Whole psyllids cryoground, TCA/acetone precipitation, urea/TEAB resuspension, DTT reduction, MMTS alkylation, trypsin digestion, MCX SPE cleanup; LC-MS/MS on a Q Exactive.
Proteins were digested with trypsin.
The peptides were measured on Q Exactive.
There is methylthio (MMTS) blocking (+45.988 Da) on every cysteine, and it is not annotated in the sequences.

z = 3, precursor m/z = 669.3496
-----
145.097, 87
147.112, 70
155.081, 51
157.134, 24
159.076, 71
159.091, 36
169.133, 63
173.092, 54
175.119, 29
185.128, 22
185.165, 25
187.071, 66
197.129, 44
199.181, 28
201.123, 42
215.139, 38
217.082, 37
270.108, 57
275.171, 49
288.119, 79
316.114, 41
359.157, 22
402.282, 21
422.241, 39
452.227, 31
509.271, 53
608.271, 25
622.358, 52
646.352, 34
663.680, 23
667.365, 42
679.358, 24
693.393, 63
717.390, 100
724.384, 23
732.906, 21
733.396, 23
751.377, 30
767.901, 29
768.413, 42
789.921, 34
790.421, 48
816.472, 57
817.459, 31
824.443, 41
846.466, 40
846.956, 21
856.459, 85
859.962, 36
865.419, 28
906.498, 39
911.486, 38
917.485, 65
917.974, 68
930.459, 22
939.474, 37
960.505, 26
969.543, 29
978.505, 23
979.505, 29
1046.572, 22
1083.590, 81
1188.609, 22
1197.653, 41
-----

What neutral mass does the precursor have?
Multiplying (m/z − 1.00728) by 3 gives a neutral mass of 2005.027 Da.

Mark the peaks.
y1 +K (147.112), y3 +GA (275.171), y4 +F (422.241), y5 +S (509.271), y6 +L (622.358), y7 +A (693.393), y8 +Y (856.459), y9 +I (969.543), y10 +N (1083.590), y12^2 +HI (667.365), y13^2 +N (724.384), y14^2 +S (767.901), y15^2 +L (824.443), y16^2 +A (859.962), y17^2 +D (917.485), b2 +AT (173.092), b3 +D (288.119), b4 +A (359.157), b18^2 (930.459), y2-NH3 (201.123), b2-H2O (155.081), b3-H2O (270.108), a2 (145.097), precursor-NH3^3 (663.680), int AL-CO (157.134), int DA-CO (159.076), int AL (185.128), int DA (187.071), int TD (217.082), int LSNH (452.227)

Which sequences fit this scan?
ATDALSNHINIYALSFGAK, probability 99%

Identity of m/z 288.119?
At m/z 288.119: b3, corresponding to the first 3 residues (ATD), charge 1+.

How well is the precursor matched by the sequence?
The deviation from the calculated m/z of 669.3496 is 0.0 ppm.

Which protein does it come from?
Flocculation protein FLO11-like (LOC103510466, A0A3Q0IVL7), residues 678 to 696.

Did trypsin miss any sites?
None.